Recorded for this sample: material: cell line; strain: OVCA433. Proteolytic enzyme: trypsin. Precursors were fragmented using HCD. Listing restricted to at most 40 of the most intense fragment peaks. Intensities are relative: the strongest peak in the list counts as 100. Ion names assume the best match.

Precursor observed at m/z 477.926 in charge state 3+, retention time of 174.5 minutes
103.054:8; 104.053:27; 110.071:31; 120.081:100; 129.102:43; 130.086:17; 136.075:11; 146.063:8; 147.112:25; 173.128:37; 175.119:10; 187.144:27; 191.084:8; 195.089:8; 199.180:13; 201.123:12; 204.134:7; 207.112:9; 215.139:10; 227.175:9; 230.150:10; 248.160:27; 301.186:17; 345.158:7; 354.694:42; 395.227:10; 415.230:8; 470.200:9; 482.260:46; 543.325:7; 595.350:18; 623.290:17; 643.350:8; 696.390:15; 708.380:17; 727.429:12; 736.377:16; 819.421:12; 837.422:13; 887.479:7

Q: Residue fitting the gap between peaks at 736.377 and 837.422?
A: The interval measures 101.045 and matches threonine (T), residue mass 101.048.

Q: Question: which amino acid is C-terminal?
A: It is lysine (K).

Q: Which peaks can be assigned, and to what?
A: 147.112 y1 +K; 248.160 y2 +T; 395.227 y3 +F; 482.260 y4 +S; 595.350 y5 +I; 696.390 y6 +T; 623.290 b5; 736.377 b6 +L; 837.422 b7 +T; 129.102 y1-H2O; 130.086 y1-NH3; 230.150 y2-H2O; 819.421 b7-H2O; 708.380 a6; 173.128 int. IS-CO; 187.144 int. LT-CO; 201.123 int. IS; 215.139 int. LT; 120.081 immonium F

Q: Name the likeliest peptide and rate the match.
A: FFRDGLTISFTK - confident

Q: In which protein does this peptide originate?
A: Ubiquitin carboxyl-terminal hydrolase 9X (USP9X, Q93008), residues 119 to 130 (other genes whose proteins hold it: 1).